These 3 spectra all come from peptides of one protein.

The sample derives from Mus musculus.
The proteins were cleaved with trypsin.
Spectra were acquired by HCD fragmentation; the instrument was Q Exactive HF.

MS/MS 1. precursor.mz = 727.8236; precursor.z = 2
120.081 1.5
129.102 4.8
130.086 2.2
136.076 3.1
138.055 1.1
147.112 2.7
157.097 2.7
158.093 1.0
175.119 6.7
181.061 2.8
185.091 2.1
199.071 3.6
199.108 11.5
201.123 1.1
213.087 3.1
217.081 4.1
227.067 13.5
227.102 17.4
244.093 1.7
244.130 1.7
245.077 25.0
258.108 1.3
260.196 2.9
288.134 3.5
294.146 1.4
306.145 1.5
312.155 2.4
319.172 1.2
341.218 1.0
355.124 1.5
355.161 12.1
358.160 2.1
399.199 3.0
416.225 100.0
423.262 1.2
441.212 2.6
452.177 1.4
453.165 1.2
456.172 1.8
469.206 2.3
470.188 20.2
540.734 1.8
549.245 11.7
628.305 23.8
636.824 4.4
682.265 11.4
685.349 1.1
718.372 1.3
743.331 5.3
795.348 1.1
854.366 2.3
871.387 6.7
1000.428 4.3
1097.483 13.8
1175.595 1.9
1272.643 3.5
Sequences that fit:
- EDIPEQDPDPGSR 0.99
Fragment matches:
mz,ion
175.12,y1
319.17,y3
416.23,y4
628.31,y6
743.33,y7
871.39,y8
1000.43,y9
1097.48,y10
549.25,y10^2+
245.08,b2
358.16,b3
158.09,y1-17
399.20,y4-17
306.15,y6-17^2+
854.37,y8-17
540.73,y10-17^2+
227.07,b2-18
217.08,a2
185.09,DP-28 internal
199.11,PE-28 internal
213.09,DP internal
227.10,PE internal
244.09,QD internal
258.11,EQ internal
355.16,PEQ internal
456.17,QDPD internal
470.19,PEQD internal
682.27,PEQDPD internal

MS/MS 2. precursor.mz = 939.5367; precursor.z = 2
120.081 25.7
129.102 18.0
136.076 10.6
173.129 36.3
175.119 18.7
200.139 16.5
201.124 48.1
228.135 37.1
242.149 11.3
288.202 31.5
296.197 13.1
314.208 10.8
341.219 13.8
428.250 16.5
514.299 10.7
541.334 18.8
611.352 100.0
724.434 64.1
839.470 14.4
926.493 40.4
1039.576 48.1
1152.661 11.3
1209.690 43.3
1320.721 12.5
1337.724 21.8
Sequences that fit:
- TVLNLQGIISDLPPELR 0.99
Fragment matches:
mz,ion
175.12,y1
288.20,y2
514.30,y4
611.35,y5
724.43,y6
839.47,y7
926.49,y8
1039.58,y9
1152.66,y10
1209.69,y11
201.12,b2
314.21,b3
428.25,b4
541.33,b5
1320.72,y12-17
296.20,b3-18
173.13,a2
200.14,LN-28 internal
228.14,LN internal
242.15,LQ internal
341.22,LNL internal

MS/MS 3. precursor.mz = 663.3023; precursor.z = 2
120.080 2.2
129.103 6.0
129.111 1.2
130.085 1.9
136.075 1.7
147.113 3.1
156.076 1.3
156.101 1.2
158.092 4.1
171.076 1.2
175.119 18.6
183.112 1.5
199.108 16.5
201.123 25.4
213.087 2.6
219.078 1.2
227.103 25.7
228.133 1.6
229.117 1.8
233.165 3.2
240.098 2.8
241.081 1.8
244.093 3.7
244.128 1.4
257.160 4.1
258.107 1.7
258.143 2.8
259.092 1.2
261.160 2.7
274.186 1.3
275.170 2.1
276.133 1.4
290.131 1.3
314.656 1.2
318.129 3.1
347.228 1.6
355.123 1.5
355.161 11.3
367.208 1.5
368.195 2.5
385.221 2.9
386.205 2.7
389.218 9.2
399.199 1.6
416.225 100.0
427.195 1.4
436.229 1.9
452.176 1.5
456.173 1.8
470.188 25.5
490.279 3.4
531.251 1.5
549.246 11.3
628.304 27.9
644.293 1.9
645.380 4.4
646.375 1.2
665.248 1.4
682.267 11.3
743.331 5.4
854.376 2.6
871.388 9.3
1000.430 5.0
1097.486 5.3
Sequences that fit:
- DIPEQDPDPGSR 0.99
Fragment matches:
mz,ion
175.12,y1
416.23,y4
531.25,y5
628.30,y6
314.66,y6^2+
743.33,y7
871.39,y8
1000.43,y9
1097.49,y10
549.25,y10^2+
229.12,b2
158.09,y1-17
399.20,y4-17
427.20,y8-18^2+
201.12,a2
199.11,PE-28 internal
213.09,DP internal
227.10,PE internal
240.10,EQ-18 internal
244.09,QD internal
258.11,EQ internal
355.16,PEQ internal
456.17,QDPD internal
470.19,PEQD internal
682.27,PEQDPD internal

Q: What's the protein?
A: Amino acid transporter heavy chain SLC3A1 (Slc3a1, Q91WV7).

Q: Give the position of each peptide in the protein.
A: EDIPEQDPDPGSR (28-40), DIPEQDPDPGSR (29-40), TVLNLQGIISDLPPELR (603-619).

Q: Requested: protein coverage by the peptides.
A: A total of 30 of 685 residues (4%).